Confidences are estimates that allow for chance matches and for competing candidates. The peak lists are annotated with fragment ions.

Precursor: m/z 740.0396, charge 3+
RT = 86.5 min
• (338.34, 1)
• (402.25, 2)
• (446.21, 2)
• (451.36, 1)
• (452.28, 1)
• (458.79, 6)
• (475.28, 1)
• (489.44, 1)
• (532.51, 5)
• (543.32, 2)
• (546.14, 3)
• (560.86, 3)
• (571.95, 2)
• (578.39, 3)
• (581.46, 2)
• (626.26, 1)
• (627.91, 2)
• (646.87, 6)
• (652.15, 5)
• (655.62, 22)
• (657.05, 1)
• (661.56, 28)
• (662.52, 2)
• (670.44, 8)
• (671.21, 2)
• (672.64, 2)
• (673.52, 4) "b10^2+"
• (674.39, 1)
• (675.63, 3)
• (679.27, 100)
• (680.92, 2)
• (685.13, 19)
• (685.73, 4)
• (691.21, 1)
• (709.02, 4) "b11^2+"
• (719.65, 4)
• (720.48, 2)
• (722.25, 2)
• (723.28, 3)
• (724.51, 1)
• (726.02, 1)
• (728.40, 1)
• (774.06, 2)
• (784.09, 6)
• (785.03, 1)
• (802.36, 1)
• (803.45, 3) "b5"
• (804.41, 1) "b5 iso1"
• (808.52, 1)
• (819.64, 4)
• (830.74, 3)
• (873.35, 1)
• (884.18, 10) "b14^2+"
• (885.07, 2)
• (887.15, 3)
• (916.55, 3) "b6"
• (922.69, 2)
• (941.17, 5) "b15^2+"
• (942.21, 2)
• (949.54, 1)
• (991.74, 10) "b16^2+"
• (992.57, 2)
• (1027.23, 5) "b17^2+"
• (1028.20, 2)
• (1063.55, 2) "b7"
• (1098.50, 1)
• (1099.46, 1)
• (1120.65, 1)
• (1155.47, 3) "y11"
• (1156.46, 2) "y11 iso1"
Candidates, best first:
1) (+304.21)-AVAEQLFGPQAQAENTAF plus a sodium ion in place of a proton (+21.982 Da), site not determined: 40%
2) something else: 60%

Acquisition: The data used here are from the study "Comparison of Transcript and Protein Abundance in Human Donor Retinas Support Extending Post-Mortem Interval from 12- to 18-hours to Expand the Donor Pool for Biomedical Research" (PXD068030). Biological source: Homo sapiens. Experimental condition: material: retina (macular punch inferior to fovea); mixed in multiplex: post-mortem interval 12 h and 18 h, 7 donors; fraction: high pH fraction 26% acetonitrile. Digestion enzyme: trypsin. These are CID spectra acquired on Orbitrap Eclipse. Low-resolution MS/MS; allow 0.5 m/z on fragment masses.